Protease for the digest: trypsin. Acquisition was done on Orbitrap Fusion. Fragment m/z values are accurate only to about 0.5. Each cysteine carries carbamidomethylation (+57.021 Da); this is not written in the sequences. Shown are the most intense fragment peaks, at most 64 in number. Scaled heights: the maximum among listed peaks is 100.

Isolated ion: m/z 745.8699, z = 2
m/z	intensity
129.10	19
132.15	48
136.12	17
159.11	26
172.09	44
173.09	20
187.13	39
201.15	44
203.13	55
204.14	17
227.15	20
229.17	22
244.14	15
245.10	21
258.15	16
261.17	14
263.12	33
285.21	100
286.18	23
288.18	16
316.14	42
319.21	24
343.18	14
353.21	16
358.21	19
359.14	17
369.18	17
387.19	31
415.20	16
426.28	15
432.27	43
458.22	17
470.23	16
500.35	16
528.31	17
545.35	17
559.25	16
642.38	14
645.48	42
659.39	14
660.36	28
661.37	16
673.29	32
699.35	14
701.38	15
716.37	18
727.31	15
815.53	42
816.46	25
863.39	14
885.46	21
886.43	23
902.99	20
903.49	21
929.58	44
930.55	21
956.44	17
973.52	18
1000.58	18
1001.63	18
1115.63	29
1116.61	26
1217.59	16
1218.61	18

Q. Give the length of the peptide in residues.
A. 14 residues.

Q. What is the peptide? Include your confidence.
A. NGIFINGWAEDAAL - 0.99

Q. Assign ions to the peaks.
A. y1 = 132.15, imm(W) = 159.11, b2 = 172.09, y2 = 203.13, b3 = 285.21, b4-NH3 = 415.20, b4 = 432.27, b5-NH3 = 528.31, b5 = 545.35, b6-NH3 = 642.38, b6 = 659.39, b7-NH3 = 699.35, b7 = 716.37, b8-NH3 = 885.46, b9-NH3 = 956.44, b9 = 973.52, b11 = 1217.59

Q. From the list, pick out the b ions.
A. b2, b3, b4, b5, b6, b7, b9 and b11.

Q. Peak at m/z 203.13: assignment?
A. m/z 203.13 is identified as y2, representing the last 2 residues (AL), charge 1+.

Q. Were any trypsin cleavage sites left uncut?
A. No, none.

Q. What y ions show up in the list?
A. y1 and y2.